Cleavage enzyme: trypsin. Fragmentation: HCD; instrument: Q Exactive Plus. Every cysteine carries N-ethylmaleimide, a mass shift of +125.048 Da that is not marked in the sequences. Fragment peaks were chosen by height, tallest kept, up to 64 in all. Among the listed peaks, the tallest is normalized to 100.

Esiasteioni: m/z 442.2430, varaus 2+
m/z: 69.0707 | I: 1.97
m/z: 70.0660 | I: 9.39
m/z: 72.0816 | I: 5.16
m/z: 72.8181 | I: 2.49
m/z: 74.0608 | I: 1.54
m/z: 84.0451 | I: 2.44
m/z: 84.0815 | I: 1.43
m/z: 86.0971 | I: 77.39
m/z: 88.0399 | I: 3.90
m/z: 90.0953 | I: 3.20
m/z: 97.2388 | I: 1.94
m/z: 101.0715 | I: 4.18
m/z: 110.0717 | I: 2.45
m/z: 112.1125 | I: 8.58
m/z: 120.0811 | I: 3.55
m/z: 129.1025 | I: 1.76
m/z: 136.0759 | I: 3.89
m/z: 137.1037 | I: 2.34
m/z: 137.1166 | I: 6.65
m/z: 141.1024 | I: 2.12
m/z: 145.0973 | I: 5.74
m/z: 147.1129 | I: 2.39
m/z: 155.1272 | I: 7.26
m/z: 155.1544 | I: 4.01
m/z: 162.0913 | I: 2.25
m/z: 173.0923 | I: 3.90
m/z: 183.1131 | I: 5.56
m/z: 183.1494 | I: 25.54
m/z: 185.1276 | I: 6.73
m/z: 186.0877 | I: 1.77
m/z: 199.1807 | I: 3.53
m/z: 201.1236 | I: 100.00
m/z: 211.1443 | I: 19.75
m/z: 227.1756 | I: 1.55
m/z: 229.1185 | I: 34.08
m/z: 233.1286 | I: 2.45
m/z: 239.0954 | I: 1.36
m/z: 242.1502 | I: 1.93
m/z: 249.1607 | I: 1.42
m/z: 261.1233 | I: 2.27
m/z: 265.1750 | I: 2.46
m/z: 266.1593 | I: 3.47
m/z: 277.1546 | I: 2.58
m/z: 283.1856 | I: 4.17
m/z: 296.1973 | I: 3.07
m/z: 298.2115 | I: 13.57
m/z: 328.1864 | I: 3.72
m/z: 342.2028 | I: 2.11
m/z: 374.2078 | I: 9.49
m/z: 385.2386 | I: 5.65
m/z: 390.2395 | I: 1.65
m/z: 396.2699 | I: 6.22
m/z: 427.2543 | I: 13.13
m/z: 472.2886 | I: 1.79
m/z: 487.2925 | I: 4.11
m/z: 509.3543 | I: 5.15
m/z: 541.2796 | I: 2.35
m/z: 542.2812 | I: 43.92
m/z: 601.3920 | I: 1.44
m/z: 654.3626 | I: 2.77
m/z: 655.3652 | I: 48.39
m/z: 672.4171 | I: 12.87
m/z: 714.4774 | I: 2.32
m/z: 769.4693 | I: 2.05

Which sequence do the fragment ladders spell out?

The precursor ion at m/z 442.2430 carries charge 2+, so its neutral mass is 882.471 Da.

Reading from the C-terminal end, the y series starts at water plus a proton (19.018):
y1 185.1276: +166.1098 = R(+10.01)
y2 298.2115: +113.0839 = L/I
y3 427.2543: +129.0428 = E
y4 542.2812: +115.0269 = D
y5 655.3652: +113.0840 = L/I
MH+ exceeds the last y ion by 228.11, corresponding to tentatively D + L/I, or E + V, order unknown

Beginning at a proton (1.007), read the b ions from the N-terminus:
b2 229.1185: +228.1112 = tentatively D + L/I, or E + V, or M + P, order unknown
b3 342.2028: +113.0843 = L/I

Putting the steps together: <228.1112>LDELR[Label:13C(6)15N(4)]. This is not a full sequence. Mass does not tell L from I, so L stands for either.

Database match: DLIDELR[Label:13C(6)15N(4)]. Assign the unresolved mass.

228.1112 = DL (calculated 228.111)
Peptide mass: 882.469 Da (calculated).

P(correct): 0.98
Fragment annotation: 185.1276 (y1); 298.2115 (y2); 427.2543 (y3); 542.2812 (y4); 655.3652 (y5); 328.1864 (y5(2+)); 229.1185 (b2); 342.2028 (b3); 88.0399 (a1); 201.1236 (a2); 199.1807 (int. LI-CO); 227.1756 (int. LI); 84.0451 (E-H2O immonium); 86.0971 (L/I immonium)